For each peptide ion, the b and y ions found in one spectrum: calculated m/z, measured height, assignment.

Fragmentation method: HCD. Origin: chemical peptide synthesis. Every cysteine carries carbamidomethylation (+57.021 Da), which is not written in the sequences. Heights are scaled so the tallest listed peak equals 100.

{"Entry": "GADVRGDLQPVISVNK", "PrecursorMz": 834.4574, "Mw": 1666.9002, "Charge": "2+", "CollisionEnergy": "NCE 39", "msms": [[912.453, 100, "b9"], [261.156, 37, "y2"], [671.311, 33, "b7"], [784.395, 30, "b8"], [1108.575, 22, "b11"], [147.113, 17, "y1"], [447.256, 16, "y4"], [505.257, 16, "b10++"], [456.730, 12, "b9++"], [560.340, 9, "y5"], [360.224, 7, "y3"], [1221.659, 7, "b12"], [244.093, 6, "b3"], [499.262, 6, "b5"], [129.066, 4, "b2"], [392.701, 4, "b8++"], [770.428, 3, "y14++"]]}

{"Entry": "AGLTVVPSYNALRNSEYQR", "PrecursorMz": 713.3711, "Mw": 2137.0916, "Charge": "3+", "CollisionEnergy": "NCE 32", "msms": [[799.390, 100, "y13++"], [848.924, 51, "y14++"], [898.458, 23, "y15++"], [948.982, 20, "y16++"], [343.198, 6, "b4"], [442.266, 5, "b5"], [242.150, 4, "b3"], [466.241, 4, "y3"], [175.119, 3, "y1"], [750.863, 3, "y12++"], [707.347, 2, "y11++"], [682.315, 1, "y5"]]}

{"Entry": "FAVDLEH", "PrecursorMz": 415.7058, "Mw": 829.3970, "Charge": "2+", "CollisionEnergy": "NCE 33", "msms": [[156.077, 100, "y1"], [513.230, 28, "y4"], [219.113, 27, "b2"], [612.299, 23, "y5"], [285.119, 19, "y2"], [398.203, 17, "y3"], [683.336, 13, "y6"]]}

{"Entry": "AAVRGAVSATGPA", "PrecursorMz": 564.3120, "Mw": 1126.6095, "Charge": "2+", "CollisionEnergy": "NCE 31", "msms": [[187.108, 100, "y2"], [941.516, 64, "b11"], [244.129, 39, "y3"], [884.495, 34, "b10"], [783.447, 19, "b9"], [625.378, 13, "b7"], [345.177, 10, "y4"], [712.410, 8, "b8"], [503.246, 2, "y6"], [526.310, 2, "b6"], [356.709, 1, "b8++"], [398.251, 1, "b4"], [416.214, 1, "y5"]]}

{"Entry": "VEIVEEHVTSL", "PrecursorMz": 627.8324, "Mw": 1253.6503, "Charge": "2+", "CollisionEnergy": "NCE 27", "msms": [[229.118, 100, "b2"], [1026.547, 63, "y9"], [913.463, 54, "y8"], [814.394, 33, "y7"], [342.202, 29, "b3"], [219.134, 23, "y2"], [1036.531, 16, "b9"], [1155.589, 12, "y10"], [685.352, 10, "y6"], [935.483, 8, "b8"], [132.102, 7, "y1"], [556.309, 7, "y5"], [513.777, 6, "y9++"], [836.415, 6, "b7"], [441.271, 5, "b4"], [320.182, 4, "y3"], [457.235, 3, "y8++"], [468.245, 2, "b8++"], [518.769, 2, "b9++"], [1123.563, 2, "b10"], [570.313, 1, "b5"], [699.356, 1, "b6"]]}

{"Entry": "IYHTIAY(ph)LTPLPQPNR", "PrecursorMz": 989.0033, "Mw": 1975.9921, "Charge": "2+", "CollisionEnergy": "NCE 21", "msms": [[821.463, 100, "y7"], [850.930, 68, "y14++"], [1156.544, 65, "b9"], [1349.661, 53, "y11"], [1055.496, 51, "b8"], [922.510, 47, "y8"], [611.326, 40, "y5"], [1366.681, 36, "b11"], [628.345, 29, "b5"], [515.261, 26, "b4"], [386.215, 22, "y3"], [1591.792, 20, "b13"], [1035.595, 12, "y9"], [1278.624, 12, "y10"], [1462.745, 11, "y12"], [414.214, 10, "b3"], [942.412, 10, "b7"], [699.382, 9, "b6"], [1563.793, 9, "y13"], [1802.888, 7, "b15"], [175.119, 6, "y1"]]}

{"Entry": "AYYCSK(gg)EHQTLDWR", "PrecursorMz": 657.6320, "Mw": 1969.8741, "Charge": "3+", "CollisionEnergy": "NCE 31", "msms": [[361.198, 100, "y2"], [868.894, 65, "y12++"], [787.362, 54, "y11++"], [707.347, 40, "y10++"], [235.108, 27, "b2"], [690.357, 15, "y5"], [818.416, 13, "y6"], [955.474, 13, "y7"], [663.831, 9, "y9++"], [1084.517, 8, "y8"], [175.119, 7, "y1"], [476.225, 6, "y3"], [398.171, 5, "b3"], [589.309, 4, "y4"], [478.241, 3, "y7++"], [950.426, 3, "y13++"], [1413.687, 2, "y10"], [542.762, 1, "y8++"], [805.849, 1, "b12++"]]}

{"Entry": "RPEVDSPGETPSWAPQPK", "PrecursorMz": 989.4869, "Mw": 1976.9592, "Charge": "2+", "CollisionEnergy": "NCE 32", "msms": [[244.166, 100, "y2"], [469.277, 75, "y4"], [1509.697, 68, "b14"], [597.299, 54, "b5"], [1068.496, 23, "b10"], [967.448, 22, "b9"], [1381.675, 21, "y13"], [540.314, 17, "y5"], [1734.808, 16, "b16"], [684.331, 12, "b6"], [755.352, 12, "b14++"], [1252.580, 11, "b12"], [910.478, 10, "y8"], [1438.660, 10, "b13"], [254.161, 5, "b2"], [1011.526, 5, "y9"], [147.113, 4, "y1"], [534.751, 4, "b10++"], [626.794, 3, "b12++"], [867.908, 3, "b16++"]]}

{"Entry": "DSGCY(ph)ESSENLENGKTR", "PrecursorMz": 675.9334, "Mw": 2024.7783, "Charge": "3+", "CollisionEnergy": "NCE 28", "msms": [[803.841, 100, "y13++"], [912.367, 80, "y15++"], [682.326, 66, "y12++"], [617.805, 62, "y11++"], [704.369, 40, "y6"], [574.289, 31, "y10++"], [883.856, 29, "y14++"], [575.326, 28, "y5"], [931.496, 14, "y8"], [203.066, 11, "b2"], [530.773, 11, "y9++"], [817.453, 11, "y7"], [466.251, 9, "y8++"], [276.167, 8, "y2"], [461.283, 8, "y4"], [409.230, 6, "y7++"]]}

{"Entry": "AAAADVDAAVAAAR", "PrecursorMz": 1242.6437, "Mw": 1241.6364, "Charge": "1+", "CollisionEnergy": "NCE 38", "msms": [[629.373, 100, "y7"], [175.119, 46, "y1"], [843.468, 39, "y9"], [400.183, 27, "b5"], [214.119, 22, "b3"], [614.278, 21, "b7"], [685.315, 18, "b8"], [143.081, 16, "b2"], [285.156, 15, "b4"], [499.251, 14, "b6"], [388.230, 10, "y4"], [558.336, 10, "y6"], [246.156, 9, "y2"], [487.299, 9, "y5"], [756.352, 8, "b9"], [317.193, 6, "y3"], [744.400, 4, "y8"], [958.495, 4, "y10"], [855.421, 3, "b10"], [1029.532, 2, "y11"]]}

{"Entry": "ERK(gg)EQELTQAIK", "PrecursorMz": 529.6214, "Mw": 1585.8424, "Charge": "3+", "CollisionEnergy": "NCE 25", "msms": [[560.340, 100, "y5"], [673.424, 82, "y6"], [530.288, 71, "y9++"], [802.467, 52, "y7"], [457.720, 30, "b6++"], [514.262, 26, "b7++"], [147.113, 23, "y1"], [664.334, 19, "b10++"], [657.331, 16, "b4"], [393.199, 15, "b5++"], [459.293, 15, "y4"], [930.525, 10, "y8"], [329.169, 9, "b4++"], [331.234, 9, "y3"], [914.433, 8, "b6"], [260.197, 7, "y2"], [465.766, 6, "y8++"], [564.786, 6, "b8++"], [628.815, 6, "b9++"], [720.876, 6, "b11++"], [286.151, 5, "b2"], [280.674, 4, "y5++"], [337.216, 4, "y6++"], [528.289, 4, "b3"], [651.357, 3, "y10++"], [729.407, 3, "y11++"]]}

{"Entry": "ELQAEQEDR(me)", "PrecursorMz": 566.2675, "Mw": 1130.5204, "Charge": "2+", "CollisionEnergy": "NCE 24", "msms": [[761.342, 100, "y6"], [690.305, 60, "y5"], [561.263, 48, "y4"], [445.204, 47, "y7++"], [889.401, 34, "y7"], [433.204, 23, "y3"], [371.193, 17, "b3"], [243.134, 12, "b2"], [304.162, 9, "y2"], [501.746, 9, "y8++"], [442.230, 7, "b4"], [189.135, 5, "y1"], [571.272, 5, "b5"], [381.175, 2, "y6++"]]}